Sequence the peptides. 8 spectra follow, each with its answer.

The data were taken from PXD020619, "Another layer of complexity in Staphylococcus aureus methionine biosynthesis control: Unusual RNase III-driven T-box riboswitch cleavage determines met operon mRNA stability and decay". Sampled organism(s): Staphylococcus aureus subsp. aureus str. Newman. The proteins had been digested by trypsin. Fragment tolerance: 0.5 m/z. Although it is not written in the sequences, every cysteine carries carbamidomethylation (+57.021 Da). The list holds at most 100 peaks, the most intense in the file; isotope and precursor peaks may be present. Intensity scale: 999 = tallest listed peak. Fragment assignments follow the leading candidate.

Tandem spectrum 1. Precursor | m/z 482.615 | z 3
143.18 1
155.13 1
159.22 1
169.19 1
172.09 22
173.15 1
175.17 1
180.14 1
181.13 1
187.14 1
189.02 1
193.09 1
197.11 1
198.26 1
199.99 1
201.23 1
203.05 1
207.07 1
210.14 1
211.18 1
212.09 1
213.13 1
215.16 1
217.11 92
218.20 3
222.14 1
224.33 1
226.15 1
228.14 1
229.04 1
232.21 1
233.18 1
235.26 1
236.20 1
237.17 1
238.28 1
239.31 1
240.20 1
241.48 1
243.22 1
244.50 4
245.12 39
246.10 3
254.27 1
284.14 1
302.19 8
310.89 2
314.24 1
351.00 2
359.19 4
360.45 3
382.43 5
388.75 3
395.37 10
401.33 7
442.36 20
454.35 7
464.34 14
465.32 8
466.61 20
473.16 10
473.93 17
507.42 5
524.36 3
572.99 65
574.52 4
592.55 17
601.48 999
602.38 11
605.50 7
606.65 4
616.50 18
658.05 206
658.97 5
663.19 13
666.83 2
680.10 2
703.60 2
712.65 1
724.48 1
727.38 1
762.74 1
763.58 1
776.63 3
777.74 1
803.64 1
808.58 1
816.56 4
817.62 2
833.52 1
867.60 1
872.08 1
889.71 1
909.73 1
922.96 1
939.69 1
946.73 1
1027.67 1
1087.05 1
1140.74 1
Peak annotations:
| m/z | ion |
|---|---|
| 572.99 | y11 2+ |
| 601.48 | y12 2+ +G |
| 658.05 | y13 2+ +L |
| 245.12 | b2 +ML |
| 217.11 | a2 |
Possible identities: {"MLGPTGIGVLFGKR": "probable"}
Monoisotopic mass: 1444.8224 Da
Bonds covered: 3 of 13
Protein's organism: Staphylococcus aureus

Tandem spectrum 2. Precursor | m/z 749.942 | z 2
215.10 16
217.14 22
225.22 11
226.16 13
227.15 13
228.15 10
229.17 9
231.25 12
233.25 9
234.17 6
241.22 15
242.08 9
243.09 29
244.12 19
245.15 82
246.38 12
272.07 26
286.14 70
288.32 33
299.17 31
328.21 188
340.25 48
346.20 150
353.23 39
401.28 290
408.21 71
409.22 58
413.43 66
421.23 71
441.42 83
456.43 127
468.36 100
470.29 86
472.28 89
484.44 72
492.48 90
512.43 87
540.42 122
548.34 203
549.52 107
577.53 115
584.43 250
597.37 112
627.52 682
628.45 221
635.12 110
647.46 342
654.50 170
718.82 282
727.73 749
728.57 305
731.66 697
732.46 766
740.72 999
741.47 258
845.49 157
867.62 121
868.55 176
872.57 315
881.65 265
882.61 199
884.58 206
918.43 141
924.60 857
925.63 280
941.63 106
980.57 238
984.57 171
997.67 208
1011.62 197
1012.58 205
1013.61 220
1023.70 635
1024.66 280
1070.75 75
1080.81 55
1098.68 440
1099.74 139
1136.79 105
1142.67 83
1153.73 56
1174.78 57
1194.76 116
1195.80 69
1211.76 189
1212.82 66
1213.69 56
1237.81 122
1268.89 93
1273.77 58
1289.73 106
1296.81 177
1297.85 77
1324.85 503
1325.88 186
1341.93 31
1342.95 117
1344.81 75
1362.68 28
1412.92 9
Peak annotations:
| m/z | ion |
|---|---|
| 288.32 | y2 +IR |
| 401.28 | y3 +I |
| 627.52 | y5 +PE |
| 884.58 | y7 +TR |
| 941.63 | y8 +G |
| 1153.73 | y10 +IV |
| 577.53 | y10 2+ |
| 245.15 | b2 +LM |
| 346.20 | b3 +T |
| 872.57 | b8 |
| 1098.68 | b10 +PE |
| 1211.76 | b11 +I |
| 1324.85 | b12 +I |
| 512.43 | y4-H2O |
| 924.60 | y8-NH3 |
| 1023.70 | y9-NH3 |
| 1237.81 | y11-NH3 |
| 328.21 | b3-H2O |
| 540.42 | b5-H2O |
| 597.37 | b6-H2O |
| 1194.76 | b11-NH3 |
| 217.14 | a2 |
| 1070.75 | a10 |
| 1296.81 | a12 |
| 740.72 | p-H2O 2+ |
| 628.45 | y5 isotope |
| 925.63 | y8-NH3 isotope |
| 1024.66 | y9-NH3 isotope |
| 1099.74 | b10 isotope |
| 1195.80 | b11-NH3 isotope |
| 1212.82 | b11 isotope |
| 1325.88 | b12 isotope |
Possible identities: {"LMTIVGTRPEIIR": "confident"}
Monoisotopic mass: 1497.8701 Da
Bonds covered: 8 of 12
Protein's organism: Staphylococcus aureus

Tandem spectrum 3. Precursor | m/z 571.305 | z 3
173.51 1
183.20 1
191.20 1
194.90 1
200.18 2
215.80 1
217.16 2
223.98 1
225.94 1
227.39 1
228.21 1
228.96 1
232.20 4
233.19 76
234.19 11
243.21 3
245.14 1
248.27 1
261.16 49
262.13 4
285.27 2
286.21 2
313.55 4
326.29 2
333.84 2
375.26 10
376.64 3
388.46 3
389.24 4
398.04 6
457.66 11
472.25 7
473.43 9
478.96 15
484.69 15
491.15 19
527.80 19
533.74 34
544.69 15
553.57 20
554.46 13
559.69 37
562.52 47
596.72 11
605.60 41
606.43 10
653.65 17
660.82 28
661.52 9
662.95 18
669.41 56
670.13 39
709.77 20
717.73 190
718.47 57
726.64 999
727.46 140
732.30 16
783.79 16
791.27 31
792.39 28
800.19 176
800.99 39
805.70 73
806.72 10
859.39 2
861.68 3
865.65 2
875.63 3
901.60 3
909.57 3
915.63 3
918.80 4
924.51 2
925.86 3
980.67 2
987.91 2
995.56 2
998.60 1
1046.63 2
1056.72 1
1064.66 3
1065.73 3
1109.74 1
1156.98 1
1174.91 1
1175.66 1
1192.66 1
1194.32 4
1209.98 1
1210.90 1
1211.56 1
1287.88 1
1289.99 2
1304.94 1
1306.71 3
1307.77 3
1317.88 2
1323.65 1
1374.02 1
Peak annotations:
| m/z | ion |
|---|---|
| 669.41 | y11 2+ |
| 726.64 | y12 2+ +N |
| 800.19 | y13 2+ +F |
| 533.74 | y13 3+ |
| 261.16 | b2 +LF |
| 233.19 | a2 |
Possible identities: {"LFNQNDSVKYDKLK": "confident"}
Monoisotopic mass: 1710.8941 Da
Bonds covered: 3 of 13
Protein's organism: Staphylococcus aureus

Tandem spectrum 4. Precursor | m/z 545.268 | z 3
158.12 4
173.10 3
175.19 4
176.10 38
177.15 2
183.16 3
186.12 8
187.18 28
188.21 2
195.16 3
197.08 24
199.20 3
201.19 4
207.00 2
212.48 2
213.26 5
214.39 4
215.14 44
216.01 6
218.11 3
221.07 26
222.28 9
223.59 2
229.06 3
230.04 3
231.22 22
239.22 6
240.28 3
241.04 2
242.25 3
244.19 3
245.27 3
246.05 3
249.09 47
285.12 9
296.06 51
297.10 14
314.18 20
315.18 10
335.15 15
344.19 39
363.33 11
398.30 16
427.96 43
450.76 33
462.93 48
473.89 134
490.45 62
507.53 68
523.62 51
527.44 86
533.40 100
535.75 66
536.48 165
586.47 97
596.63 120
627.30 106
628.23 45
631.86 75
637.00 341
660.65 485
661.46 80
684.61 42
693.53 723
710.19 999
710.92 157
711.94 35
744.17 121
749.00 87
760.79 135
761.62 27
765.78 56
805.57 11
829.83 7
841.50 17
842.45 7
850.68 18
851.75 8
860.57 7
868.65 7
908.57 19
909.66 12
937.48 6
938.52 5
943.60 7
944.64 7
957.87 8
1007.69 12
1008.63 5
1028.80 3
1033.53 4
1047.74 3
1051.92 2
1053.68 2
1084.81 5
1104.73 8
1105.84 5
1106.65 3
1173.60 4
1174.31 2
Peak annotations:
| m/z | ion |
|---|---|
| 627.30 | y4 |
| 314.18 | y4 2+ |
| 535.75 | y8 2+ |
| 586.47 | y9 2+ +T |
| 637.00 | y10 2+ +T |
| 693.53 | y11 2+ +I |
| 744.17 | y12 2+ +T |
| 249.09 | b2 +FT |
| 231.22 | b2-H2O |
| 344.19 | b3-H2O |
| 221.07 | a2 |
| 628.23 | y4 isotope |
Possible identities: {"FTITTTKDVYECR": "confident"}
Monoisotopic mass: 1632.7818 Da
Bonds covered: 6 of 12
Protein's organism: Staphylococcus aureus

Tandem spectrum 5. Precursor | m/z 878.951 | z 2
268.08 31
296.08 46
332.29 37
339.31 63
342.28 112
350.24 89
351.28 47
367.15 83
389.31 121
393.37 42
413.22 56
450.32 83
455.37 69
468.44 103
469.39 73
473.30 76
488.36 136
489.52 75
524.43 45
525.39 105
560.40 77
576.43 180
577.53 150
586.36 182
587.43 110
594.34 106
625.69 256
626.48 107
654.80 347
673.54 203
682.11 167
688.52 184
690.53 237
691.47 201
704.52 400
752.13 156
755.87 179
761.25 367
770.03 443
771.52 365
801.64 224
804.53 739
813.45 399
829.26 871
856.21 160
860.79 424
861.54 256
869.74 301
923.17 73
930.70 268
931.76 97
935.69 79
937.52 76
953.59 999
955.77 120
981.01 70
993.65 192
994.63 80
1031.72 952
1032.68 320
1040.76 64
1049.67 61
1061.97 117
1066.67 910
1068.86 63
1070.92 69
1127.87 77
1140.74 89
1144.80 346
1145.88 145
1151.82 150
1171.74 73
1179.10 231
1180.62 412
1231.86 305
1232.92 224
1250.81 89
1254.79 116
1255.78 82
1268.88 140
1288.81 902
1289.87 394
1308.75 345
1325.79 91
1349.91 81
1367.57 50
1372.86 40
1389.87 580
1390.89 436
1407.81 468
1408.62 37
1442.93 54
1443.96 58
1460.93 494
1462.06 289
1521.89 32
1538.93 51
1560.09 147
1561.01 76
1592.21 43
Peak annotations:
| m/z | ion |
|---|---|
| 691.47 | y6 |
| 804.53 | y7 +L |
| 1031.72 | y9 +NI |
| 1288.81 | y11 +KE |
| 1389.87 | y12 +T |
| 953.59 | b8 |
| 1066.67 | b9 +L |
| 1180.62 | b10 +N |
| 1308.75 | b11 +Q |
| 1407.81 | b12 +V |
| 704.52 | b12 2+ |
| 1538.93 | b13 +M |
| 770.03 | b13 2+ |
| 332.29 | y3-H2O |
| 560.40 | y5-NH3 |
| 673.54 | y6-H2O |
| 1372.86 | y12-NH3 |
| 935.69 | b8-H2O |
| 1049.67 | b9-NH3 |
| 1521.89 | b13-NH3 |
| 350.24 | y3 or b3-H2O |
| 869.74 | p-H2O 2+ |
| 1032.68 | y9 isotope |
| 1289.87 | y11 isotope |
| 1390.89 | y12 isotope |
| 1408.62 | b12 isotope |
Possible identities: {"YGFTKENILNQVMSL": "confident"}
Monoisotopic mass: 1755.8866 Da
Bonds covered: 9 of 14
Protein's organism: Staphylococcus aureus

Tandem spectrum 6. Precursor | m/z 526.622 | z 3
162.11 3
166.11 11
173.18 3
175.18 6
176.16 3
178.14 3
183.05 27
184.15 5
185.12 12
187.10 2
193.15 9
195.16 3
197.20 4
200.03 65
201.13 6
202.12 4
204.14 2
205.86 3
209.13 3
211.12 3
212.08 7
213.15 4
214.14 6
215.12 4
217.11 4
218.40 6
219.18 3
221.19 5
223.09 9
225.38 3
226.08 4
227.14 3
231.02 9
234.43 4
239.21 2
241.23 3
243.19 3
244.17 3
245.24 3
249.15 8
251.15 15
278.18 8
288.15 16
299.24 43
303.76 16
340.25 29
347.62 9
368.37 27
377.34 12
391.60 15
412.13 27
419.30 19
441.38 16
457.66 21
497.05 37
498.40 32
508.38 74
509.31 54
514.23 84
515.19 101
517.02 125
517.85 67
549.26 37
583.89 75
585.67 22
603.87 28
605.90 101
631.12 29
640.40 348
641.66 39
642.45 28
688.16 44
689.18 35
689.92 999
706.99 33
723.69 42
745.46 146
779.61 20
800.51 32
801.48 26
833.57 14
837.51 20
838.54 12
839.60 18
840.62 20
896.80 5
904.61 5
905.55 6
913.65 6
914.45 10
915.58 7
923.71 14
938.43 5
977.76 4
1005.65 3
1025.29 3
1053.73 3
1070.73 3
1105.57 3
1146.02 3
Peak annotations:
| m/z | ion |
|---|---|
| 837.51 | y8 |
| 583.89 | y11 2+ +LSE |
| 640.40 | y12 2+ +I |
| 689.92 | y13 2+ +V |
| 200.03 | b2 +AQ |
| 299.24 | b3 +V |
| 412.13 | b4 +I |
| 183.05 | b2-NH3 |
| 508.38 | b5-NH3 |
| 838.54 | y8 isotope |
Possible identities: {"AQVILSEFEASAGKK": "probable"}
Monoisotopic mass: 1576.8461 Da
Bonds covered: 4 of 14
Protein's organism: Staphylococcus aureus

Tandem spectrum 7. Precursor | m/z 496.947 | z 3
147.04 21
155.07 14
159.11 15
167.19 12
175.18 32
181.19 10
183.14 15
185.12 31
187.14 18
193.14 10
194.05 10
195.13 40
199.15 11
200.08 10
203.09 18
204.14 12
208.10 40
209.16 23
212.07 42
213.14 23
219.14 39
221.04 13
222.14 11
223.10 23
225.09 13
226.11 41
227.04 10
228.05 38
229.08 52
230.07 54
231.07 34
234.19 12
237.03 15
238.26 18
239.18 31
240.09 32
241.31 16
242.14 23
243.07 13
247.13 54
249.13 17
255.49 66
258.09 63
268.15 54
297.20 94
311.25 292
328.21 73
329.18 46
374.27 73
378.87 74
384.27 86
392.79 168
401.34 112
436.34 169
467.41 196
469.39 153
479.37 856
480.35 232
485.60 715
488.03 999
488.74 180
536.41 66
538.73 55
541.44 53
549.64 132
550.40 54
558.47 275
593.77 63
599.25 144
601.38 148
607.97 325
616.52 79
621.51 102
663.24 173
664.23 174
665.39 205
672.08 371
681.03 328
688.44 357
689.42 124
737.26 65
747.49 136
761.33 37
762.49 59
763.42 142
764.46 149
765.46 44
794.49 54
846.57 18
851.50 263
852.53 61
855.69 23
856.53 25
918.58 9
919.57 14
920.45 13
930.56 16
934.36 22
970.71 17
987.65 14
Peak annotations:
| m/z | ion |
|---|---|
| 147.04 | y1 +K |
| 374.27 | y3 +VQ |
| 601.38 | y5 +VQ |
| 688.44 | y6 +S |
| 851.50 | y7 +Y |
| 681.03 | y11 2+ |
| 401.34 | b6 2+ |
| 297.20 | b7 3+ +S |
| 558.47 | b9 2+ +VQ |
| 607.97 | b10 2+ +V |
| 672.08 | b11 2+ +Q |
| 621.51 | b5-NH3 |
| 689.42 | y6 isotope |
| 852.53 | y7 isotope |
Possible identities: {"KRQPQYSVQVQK": "confident"}
Monoisotopic mass: 1487.8209 Da
Bonds covered: 7 of 11
Protein's organism: Staphylococcus aureus

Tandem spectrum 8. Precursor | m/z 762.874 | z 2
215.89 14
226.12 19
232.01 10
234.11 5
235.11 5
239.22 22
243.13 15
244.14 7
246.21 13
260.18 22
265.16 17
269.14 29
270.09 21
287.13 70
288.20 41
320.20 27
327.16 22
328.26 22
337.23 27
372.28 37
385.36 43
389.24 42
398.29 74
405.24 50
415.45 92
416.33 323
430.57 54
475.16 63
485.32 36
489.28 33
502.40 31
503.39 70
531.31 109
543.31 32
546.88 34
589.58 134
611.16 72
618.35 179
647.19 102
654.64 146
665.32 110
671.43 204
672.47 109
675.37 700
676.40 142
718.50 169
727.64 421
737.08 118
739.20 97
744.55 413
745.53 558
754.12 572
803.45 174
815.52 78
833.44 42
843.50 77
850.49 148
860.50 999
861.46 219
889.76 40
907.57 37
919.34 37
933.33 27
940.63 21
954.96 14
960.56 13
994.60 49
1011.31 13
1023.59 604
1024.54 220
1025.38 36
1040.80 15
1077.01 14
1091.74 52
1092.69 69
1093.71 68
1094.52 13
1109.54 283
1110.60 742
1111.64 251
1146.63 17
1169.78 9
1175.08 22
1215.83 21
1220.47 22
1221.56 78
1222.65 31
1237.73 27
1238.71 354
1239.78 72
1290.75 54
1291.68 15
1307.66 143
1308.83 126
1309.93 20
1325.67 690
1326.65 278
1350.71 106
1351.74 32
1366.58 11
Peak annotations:
| m/z | ion |
|---|---|
| 416.33 | y3 +QIR |
| 531.31 | y4 +D |
| 618.35 | y5 +S |
| 675.37 | y6 +G |
| 803.45 | y7 +Q |
| 860.50 | y8 +G |
| 1023.59 | y9 +Y |
| 1110.60 | y10 +S |
| 1238.71 | y11 +Q |
| 1325.67 | y12 +S |
| 727.64 | y13 2+ +K |
| 287.13 | b3 +AKS |
| 415.45 | b4 +Q |
| 502.40 | b5 +S |
| 665.32 | b6 +Y |
| 850.49 | b8 +GQ |
| 907.57 | b9 +G |
| 994.60 | b10 +S |
| 1109.54 | b11 +D |
| 1237.73 | b12 +Q |
| 1350.71 | b13 +I |
| 843.50 | y8-NH3 |
| 1221.56 | y11-NH3 |
| 1307.66 | y12-H2O |
| 718.50 | y13-H2O 2+ |
| 269.14 | b3-H2O |
| 485.32 | b5-NH3 |
| 833.44 | b8-NH3 |
| 754.12 | p-H2O 2+ |
| 676.40 | y6 isotope |
| 861.46 | y8 isotope |
| 1024.54 | y9 isotope |
| 1111.64 | y10 isotope |
| 1222.65 | y11-NH3 isotope |
| 1239.78 | y11 isotope |
| 1308.83 | y12-H2O isotope |
| 1326.65 | y12 isotope |
| 1351.74 | b13 isotope |
Possible identities: {"AKSQSYGQGSDQIR": "confident"}
Monoisotopic mass: 1523.7328 Da
Bonds covered: 13 of 13
Protein's organism: Staphylococcus aureus